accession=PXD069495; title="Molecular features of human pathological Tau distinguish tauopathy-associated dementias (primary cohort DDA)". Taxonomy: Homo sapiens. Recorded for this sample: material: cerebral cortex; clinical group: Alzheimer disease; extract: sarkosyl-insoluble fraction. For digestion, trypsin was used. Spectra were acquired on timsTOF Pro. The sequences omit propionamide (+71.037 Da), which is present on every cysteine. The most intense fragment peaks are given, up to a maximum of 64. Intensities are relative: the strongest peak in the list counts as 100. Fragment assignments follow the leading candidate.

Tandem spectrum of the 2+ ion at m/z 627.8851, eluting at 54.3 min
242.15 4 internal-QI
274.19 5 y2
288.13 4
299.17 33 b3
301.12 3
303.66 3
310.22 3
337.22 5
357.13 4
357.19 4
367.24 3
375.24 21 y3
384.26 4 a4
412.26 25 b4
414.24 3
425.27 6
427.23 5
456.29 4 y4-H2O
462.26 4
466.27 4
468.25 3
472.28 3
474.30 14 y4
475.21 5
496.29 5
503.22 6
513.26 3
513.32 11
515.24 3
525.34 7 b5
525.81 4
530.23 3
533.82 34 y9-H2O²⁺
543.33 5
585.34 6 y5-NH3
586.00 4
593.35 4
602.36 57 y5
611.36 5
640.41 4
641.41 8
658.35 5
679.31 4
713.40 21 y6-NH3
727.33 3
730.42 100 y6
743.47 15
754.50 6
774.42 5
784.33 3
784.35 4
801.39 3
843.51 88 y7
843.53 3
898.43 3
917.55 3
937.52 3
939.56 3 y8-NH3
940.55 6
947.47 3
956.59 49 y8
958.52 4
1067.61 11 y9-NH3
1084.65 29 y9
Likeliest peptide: AVQILQQVTVR
Confidence: 99%
Mods: none
Molecular formula: C55H99N17O16
Matched intensity: 72%
Bonds covered: 8 of 10
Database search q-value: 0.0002
Source protein: Endophilin-A1 (SH3GL2, Q99962)
Organism: Homo sapiens
Precursor neutral mass: 1253.756 Da
Residues whose order the peaks leave open: A1-V2, V10-R11